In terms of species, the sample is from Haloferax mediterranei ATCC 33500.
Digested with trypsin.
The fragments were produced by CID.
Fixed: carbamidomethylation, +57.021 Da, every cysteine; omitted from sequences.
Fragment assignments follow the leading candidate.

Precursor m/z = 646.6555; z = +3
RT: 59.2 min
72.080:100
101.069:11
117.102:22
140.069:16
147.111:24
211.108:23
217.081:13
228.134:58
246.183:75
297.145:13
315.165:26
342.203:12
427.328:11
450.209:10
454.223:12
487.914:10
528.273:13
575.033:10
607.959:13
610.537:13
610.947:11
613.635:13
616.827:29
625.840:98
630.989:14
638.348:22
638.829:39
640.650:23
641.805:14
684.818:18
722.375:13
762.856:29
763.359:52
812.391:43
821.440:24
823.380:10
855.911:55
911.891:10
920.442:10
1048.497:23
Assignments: 684.818 -> y11^2+, 762.856 -> y13^2+, 812.391 -> y14^2+, 855.911 -> y15^2+, 228.134 -> b2, 315.165 -> b3, 211.108 -> b2-17, 454.223 -> b5-17, 640.650 -> prec-18^3+, 528.273 -> int REEL, 72.080 -> imm. V, 101.069 -> imm. Q, 763.359 -> y13^2+ M+1
Assignment: VQSVGVFMGSEREELDR (90%)
PTMs: none
Error: +6.9 ppm
Intensity explained: 45%
Bonds covered: 4 of 16
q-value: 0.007
Source protein: Elongation factor 2 (tef2, I3R1H0)
Residues: 334-350
Observed mass: 1936.945 Da
Order not shown by the fragments: V1-Q2, G5-V6, F7-R17